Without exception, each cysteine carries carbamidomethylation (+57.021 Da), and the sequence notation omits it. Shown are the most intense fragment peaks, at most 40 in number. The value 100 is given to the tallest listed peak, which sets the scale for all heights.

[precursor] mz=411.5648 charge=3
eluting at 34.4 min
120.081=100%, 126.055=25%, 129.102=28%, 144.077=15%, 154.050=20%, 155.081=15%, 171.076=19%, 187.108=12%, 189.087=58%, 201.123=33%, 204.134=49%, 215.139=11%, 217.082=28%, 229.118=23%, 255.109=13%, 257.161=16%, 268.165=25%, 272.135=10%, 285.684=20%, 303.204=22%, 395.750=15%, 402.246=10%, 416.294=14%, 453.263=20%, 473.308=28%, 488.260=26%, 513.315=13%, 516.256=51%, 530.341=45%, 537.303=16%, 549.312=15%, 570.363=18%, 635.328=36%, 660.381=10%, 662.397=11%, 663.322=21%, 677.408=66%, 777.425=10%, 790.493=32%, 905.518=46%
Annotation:
530.341	y4
677.408	y5 +F
790.493	y6 +I
395.750	y6^2
905.518	y7 +D
453.263	y7^2
229.118	b2 +VE
513.315	y4-NH3
257.161	y4-NH3^2
660.381	y5-NH3
201.123	a2
120.081	imm F
Rank 1: VEVDIFELLR
Chance of being right: 90%
Modifications: none; Explained intensity: 40%; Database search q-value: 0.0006; Protein match: Glutamate receptor (GRIK4, F6SKB7); Location: 64-73; Organism: Equus caballus; Measured neutral mass: 1231.673 Da

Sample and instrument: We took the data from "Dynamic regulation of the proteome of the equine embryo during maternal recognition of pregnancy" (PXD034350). This sample is of Equus caballus origin. Experimental condition: material: embryo (conceptus). The protein sample was treated with trypsin for digestion. Fragment spectra were generated by HCD and measured on Q Exactive HF.